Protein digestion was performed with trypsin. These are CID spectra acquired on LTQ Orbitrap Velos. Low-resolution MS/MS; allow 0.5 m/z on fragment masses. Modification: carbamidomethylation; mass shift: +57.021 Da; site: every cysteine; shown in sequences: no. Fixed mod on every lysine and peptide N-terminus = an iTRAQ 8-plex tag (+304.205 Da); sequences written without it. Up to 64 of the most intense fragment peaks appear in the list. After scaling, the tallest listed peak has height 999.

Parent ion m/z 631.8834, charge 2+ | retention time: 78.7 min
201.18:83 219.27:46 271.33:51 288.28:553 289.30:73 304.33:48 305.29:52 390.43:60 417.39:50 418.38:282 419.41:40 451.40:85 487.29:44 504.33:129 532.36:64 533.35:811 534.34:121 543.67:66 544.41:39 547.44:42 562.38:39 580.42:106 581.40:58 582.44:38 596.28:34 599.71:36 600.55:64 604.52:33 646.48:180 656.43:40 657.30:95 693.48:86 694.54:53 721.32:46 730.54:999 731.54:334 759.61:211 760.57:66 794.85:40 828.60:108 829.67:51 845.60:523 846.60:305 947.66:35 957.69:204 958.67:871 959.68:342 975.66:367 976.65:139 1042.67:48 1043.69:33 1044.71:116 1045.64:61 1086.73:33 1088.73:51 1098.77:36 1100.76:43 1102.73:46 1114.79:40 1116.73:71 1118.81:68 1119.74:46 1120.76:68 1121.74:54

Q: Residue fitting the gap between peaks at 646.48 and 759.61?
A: The peaks are 113.13 apart, matching leucine or isoleucine (L/I) with residue mass 113.08.

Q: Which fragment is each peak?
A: y2 +LR = 288.28; y3 +E = 417.39; y4 +S = 504.33; y6 +LI = 730.54; y7 +D = 845.60; b1 +L = 418.38; b2 +D = 533.35; b3 +L = 646.48; b4 +I = 759.61; b6 +SE = 975.66; b7 +L = 1088.73; y2-NH3 = 271.33; y4-NH3 = 487.29; b5-H2O = 828.60; b6-H2O = 957.69; a1 = 390.43; a6 = 947.66; b1 M+1 = 419.41; b2 M+1 = 534.34; y6 M+1 = 731.54; b4 M+1 = 760.57; b5-H2O M+1 = 829.67; b6 M+1 = 976.65

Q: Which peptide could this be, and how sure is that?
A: LDLISELR, confident, 99%

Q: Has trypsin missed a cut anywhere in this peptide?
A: No.